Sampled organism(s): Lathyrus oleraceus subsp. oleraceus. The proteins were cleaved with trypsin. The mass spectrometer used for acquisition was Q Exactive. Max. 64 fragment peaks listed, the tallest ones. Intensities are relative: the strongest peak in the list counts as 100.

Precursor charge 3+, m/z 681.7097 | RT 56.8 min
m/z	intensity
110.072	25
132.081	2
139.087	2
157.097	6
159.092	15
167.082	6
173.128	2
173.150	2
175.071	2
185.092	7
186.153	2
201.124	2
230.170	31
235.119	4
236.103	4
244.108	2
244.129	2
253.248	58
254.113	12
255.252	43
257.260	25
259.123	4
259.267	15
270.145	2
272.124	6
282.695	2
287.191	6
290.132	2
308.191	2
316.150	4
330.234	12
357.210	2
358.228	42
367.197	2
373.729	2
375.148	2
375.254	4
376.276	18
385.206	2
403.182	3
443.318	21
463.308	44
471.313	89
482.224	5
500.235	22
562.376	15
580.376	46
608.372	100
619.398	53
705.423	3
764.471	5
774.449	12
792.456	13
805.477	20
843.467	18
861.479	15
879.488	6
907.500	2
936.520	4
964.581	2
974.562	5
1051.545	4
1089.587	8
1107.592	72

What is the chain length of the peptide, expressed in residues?
It has 15 residues.

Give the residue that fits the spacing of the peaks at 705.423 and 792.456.
A gap of 87.033 fits serine (S), residue mass 87.032.

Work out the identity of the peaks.
110.07 [H immonium] | 157.10 [int. GV] | 159.09 [W immonium] | 167.08 [int. PS-18] | 173.13 [int. SL-28] | 175.07 [int. SS] | 185.09 [int. PS] | 201.12 [int. SL] | 230.17 [whole tag] | 235.12 [int. HP] | 244.11 [int. WG] | 244.13 [int. GVS] | 254.11 [int. PSS-18] | 272.12 [int. PSS] | 287.19 [b1] | 316.15 [int. SLD] | 330.23 [a2] | 358.23 [b2] | 375.15 [int. MWG] | 376.28 [y1] | 385.21 [int. PSSL] | 403.18 [int. SSLD] | 443.32 [a3] | 463.31 [y2] | 471.31 [b3] | 500.24 [int. PSSLD] | 562.38 [y3] | 580.38 [a4] | 608.37 [b4] | 619.40 [y4] | 705.42 [b5] | 774.45 [b6-18] | 792.46 [b6] | 805.48 [y5] | 861.48 [b7-18] | 879.49 [b7] | 936.52 [y6] | 974.56 [b8-18] | 1051.55 [y7] | 1089.59 [b9-18] | 1107.59 [b9]

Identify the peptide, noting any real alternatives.
[TMT6plex]-GALHPSSLDMWGVSK[TMT6plex]
Match probability: 99%